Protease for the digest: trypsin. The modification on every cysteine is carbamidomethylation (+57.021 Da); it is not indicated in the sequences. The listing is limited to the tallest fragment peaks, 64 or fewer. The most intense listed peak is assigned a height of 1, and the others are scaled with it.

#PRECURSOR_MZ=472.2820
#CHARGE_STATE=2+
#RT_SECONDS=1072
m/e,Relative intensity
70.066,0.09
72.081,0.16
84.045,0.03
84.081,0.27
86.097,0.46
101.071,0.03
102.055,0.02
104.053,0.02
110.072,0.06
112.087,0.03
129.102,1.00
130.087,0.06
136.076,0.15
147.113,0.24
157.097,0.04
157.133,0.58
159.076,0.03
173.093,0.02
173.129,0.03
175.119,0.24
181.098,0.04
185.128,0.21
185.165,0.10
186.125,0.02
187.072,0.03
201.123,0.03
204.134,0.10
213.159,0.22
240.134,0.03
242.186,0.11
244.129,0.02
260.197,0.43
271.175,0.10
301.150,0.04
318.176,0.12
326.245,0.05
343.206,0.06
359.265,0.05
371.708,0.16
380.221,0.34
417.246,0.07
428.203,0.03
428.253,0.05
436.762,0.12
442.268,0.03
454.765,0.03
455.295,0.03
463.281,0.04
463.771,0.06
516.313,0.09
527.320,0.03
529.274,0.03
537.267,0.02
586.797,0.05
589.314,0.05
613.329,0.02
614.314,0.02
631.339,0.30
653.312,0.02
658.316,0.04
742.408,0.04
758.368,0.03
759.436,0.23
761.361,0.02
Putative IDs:
#1 ALKDVVNGK, probability 99%
Modified residues: none; Calculated monoisotopic mass: 942.5498 Da; Intensity explained: 69%; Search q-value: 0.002; Precursor neutral mass: 942.549 Da; Residues whose order the peaks leave open: none
Fragment matches:
72.081 → imm V
84.081 → imm K-NH3
86.097 → imm L/I
129.102 → y1-H2O
130.087 → y1-NH3
147.113 → y1
157.133 → a2
185.128 → b2
186.125 → y2-H2O
204.134 → y2
242.186 → internal LK
244.129 → internal KD
301.150 → y3-NH3
318.176 → y3
371.708 → y7-NH3(2+)
380.221 → y7(2+)
417.246 → y4
428.253 → b4
436.762 → y8(2+)
442.268 → internal KDVV
463.281 → p-H2O(2+)
463.771 → p-NH3(2+)
516.313 → y5
527.320 → b5
613.329 → y6-H2O
614.314 → y6-NH3
631.339 → y6
742.408 → y7-NH3
759.436 → y7